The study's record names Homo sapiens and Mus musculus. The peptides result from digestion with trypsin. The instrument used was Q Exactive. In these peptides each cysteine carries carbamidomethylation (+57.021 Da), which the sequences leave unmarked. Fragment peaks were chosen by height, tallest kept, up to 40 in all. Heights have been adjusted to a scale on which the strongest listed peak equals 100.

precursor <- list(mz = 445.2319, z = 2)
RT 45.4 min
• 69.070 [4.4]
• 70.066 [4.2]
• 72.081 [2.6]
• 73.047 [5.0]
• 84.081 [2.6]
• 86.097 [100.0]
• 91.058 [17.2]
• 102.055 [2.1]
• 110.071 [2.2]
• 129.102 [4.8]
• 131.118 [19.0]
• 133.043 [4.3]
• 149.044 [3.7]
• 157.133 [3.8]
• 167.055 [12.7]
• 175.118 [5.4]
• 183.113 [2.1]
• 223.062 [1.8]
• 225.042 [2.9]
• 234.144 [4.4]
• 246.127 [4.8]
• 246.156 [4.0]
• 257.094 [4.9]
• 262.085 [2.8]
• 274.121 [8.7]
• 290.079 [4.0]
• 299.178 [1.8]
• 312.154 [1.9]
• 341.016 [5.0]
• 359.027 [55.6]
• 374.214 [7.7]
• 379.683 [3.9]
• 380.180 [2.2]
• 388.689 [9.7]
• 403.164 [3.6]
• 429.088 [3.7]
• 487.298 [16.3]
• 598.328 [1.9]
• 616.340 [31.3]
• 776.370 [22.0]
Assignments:
175.12,y1 +R
246.16,y2 +A
374.21,y3 +Q
487.30,y4 +L
616.34,y5 +E
776.37,y6 +C
388.69,y6^2
274.12,b2 +IC
403.16,b3 +E
598.33,y5-18
379.68,y6-18^2
380.18,y6-17^2
246.13,a2
262.09,int. CE-28
290.08,int. CE
86.10,L/I immonium
102.06,E immonium
133.04,C(cam) immonium
Candidate peptides:
- ICELQAR (confidence 99%)
Theoretical neutral mass: 888.4487 Da
Share of listed intensity explained: 59%
Bonds covered: 6 of 6
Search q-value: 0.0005
Protein's organism: Homo sapiens
Measured neutral mass: 888.449 Da
Order not fixed by the main ion series: none